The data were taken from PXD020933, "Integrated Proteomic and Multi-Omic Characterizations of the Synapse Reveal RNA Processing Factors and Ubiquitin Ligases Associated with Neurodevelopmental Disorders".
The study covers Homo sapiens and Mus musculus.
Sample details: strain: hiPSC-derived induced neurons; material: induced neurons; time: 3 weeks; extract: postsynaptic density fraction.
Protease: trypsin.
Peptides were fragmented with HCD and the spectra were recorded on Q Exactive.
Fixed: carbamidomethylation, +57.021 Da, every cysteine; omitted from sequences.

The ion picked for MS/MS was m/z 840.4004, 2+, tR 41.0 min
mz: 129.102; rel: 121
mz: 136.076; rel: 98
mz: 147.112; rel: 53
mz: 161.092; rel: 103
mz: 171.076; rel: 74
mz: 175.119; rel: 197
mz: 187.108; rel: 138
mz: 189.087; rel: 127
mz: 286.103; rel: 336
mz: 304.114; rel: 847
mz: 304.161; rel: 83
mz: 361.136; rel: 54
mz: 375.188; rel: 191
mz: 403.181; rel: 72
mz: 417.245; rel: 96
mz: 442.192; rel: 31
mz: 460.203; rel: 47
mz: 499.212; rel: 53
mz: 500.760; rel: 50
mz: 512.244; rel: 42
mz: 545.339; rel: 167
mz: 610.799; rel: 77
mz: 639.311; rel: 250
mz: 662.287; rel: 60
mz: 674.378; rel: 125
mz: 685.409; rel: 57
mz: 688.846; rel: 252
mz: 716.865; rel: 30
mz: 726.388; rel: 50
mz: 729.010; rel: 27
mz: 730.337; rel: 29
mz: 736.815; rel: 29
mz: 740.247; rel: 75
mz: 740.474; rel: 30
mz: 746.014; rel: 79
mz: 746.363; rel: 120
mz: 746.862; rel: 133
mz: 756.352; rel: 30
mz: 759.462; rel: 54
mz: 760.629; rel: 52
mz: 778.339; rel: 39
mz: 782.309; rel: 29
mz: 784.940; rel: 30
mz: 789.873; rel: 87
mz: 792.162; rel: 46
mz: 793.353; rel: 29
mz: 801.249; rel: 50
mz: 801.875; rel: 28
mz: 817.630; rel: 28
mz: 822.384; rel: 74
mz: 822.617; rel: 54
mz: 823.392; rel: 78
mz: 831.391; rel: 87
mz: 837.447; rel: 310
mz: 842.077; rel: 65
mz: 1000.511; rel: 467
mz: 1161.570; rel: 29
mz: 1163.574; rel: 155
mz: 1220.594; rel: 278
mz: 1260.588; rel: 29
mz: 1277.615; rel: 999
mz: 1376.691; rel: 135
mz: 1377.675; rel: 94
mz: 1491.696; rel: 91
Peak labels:
y10 1277.62
b3 304.11
y7 1000.51
b3-H2O 286.10
y6 837.45
y9 1220.59
y11++ 688.85
y10++ 639.31
y1 175.12
a4 375.19
y4 545.34
y8 1163.57
y11 1376.69
y12++ M+1 746.86
b2 189.09
y5 674.38
y12++ 746.36
a2 161.09
imm Y 136.08
y3 417.25
y12 1491.70
y13++ 789.87
p-H2O++ 831.39
y2 304.16
y9++ 610.80
b2-H2O 171.08
b4 403.18
b6-H2O 499.21
y7++ 500.76
b5 460.20
b5-H2O 442.19
y10-NH3 1260.59
Candidate sequences:
* TSDVGGYYYEKIER (prob. 0.99)
PTMs: none | Error: +1.4 ppm | Explained intensity: 79% | Bond coverage: 13 of 13 | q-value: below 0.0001 | From protein: Microtubule-associated protein 1B (MAP1B, P46821)